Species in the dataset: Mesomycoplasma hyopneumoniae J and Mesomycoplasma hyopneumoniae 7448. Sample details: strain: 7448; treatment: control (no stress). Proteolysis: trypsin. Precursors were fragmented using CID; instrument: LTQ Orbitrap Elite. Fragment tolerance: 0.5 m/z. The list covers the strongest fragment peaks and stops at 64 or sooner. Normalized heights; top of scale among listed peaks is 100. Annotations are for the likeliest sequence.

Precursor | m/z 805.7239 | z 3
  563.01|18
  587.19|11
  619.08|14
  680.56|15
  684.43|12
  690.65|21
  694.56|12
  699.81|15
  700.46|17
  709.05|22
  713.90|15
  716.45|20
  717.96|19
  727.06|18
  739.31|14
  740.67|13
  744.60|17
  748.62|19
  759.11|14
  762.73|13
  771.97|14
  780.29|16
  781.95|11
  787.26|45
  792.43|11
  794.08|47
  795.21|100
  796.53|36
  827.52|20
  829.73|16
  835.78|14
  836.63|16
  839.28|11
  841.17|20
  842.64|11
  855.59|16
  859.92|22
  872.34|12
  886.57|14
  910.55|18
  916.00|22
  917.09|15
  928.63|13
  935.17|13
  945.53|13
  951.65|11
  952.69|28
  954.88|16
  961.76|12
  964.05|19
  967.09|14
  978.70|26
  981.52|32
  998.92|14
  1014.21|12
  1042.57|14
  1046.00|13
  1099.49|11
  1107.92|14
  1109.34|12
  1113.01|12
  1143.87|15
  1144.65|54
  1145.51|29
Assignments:
y8 981.52
y9 +Y 1144.65
b7 827.52
b8 +T 928.63
b12^2+ 717.96
y12^2+ or b13-H2O^2+ 744.60
y13^2+ or y6 795.21
y7 or b8-H2O 910.55
b9 or b17^2+ 1042.57
y9 isotope 1145.51
Best candidate: EALELRDTNTKYADNWYGQK (strong, 90%)
PTMs: none
Formula: C106H159N29O36
Calculated mass: 2414.1503 Da
Precursor error: -0.2 ppm
Share of listed intensity explained: 26%
Bond coverage: 4 of 19
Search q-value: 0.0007
Taxon: Mesomycoplasma hyopneumoniae
Precursor neutral mass: 2414.150 Da